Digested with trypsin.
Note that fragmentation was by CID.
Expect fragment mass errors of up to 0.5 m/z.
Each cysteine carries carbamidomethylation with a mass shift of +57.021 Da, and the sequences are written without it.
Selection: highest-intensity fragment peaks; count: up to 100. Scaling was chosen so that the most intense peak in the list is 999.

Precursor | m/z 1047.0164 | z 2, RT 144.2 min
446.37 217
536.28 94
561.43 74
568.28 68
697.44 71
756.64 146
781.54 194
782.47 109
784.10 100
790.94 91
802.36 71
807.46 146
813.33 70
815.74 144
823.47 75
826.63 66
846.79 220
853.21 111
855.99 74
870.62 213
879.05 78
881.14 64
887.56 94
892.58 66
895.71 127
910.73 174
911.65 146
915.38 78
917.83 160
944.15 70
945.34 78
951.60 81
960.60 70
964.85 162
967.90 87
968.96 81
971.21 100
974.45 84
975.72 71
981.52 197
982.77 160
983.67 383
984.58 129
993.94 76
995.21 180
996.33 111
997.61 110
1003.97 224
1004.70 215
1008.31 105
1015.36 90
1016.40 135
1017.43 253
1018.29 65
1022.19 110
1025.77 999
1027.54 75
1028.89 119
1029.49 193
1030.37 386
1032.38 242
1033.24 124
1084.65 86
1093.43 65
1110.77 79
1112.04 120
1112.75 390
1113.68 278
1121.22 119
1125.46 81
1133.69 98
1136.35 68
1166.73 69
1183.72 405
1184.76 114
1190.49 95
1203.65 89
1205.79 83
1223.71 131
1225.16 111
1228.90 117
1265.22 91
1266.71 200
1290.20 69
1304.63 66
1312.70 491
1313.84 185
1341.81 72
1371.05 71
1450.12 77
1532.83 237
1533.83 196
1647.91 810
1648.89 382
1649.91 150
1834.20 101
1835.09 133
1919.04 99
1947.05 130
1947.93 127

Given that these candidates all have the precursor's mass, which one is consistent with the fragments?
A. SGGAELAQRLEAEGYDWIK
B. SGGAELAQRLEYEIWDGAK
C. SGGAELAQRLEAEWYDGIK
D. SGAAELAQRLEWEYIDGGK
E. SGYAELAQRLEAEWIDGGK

Result: A, SGGAELAQRLEAEGYDWIK.

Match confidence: 99%
Peak annotations:
446.37,y3
561.43,y4
568.28,b7-18
697.44,b8-17
781.54,y6
782.47,y6 isotope
846.79,y14^2+
870.62,b9
892.58,y7-18
981.52,y8
983.67,b10
984.58,b10 isotope
1110.77,y9
1112.75,b11
1113.68,b11 isotope
1166.73,b12-17
1183.72,b12
1184.76,b12 isotope
1223.71,y10
1312.70,b13
1313.84,b13 isotope
1341.81,a14
1532.83,b15
1533.83,b15 isotope
1647.91,b16
1648.89,b16 isotope
1919.04,a18
1947.05,b18
1947.93,b18 isotope